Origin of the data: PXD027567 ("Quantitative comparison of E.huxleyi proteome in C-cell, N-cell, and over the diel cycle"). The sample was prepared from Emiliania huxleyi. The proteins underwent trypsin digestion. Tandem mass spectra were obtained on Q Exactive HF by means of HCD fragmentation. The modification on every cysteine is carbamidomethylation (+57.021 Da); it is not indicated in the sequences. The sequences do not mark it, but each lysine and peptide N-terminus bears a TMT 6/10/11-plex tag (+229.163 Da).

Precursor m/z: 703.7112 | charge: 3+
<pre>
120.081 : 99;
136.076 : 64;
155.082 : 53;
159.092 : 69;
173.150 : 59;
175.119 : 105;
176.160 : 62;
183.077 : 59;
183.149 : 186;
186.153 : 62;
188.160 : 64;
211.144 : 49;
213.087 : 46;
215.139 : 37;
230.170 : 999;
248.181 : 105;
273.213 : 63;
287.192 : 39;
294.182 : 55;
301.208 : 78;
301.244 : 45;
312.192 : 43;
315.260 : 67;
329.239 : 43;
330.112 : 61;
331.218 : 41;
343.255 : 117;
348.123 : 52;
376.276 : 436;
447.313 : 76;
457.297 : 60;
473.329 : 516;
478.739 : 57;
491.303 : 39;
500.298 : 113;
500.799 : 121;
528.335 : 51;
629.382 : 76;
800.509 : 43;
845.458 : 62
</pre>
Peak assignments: {"376.276": "y1", "473.329": "y2", "343.255": "b1", "457.297": "b2", "528.335": "b3", "629.382": "b4", "845.458": "b6", "315.260": "a1", "294.182": "internal PIT-H2O", "312.192": "internal PIT", "159.092": "imm(W)", "230.170": "tag ion"}
Likeliest peptide: LNATSEM[+15.9949]M[+15.9949]PITWPK, confident
PTMs: oxidation on M7 and oxidation on M8
Calculated monoisotopic mass: 2108.1052 Da
Share of listed intensity explained: 57%
Bond coverage: 7 of 13
From protein: Glycine cleavage system P protein (EHUX00137_LOCUS7302, A0A7S3W3A5)
Organism: Emiliania huxleyi
Observed mass: 2108.112 Da
Order taken from the database: S5-E6, M7-W12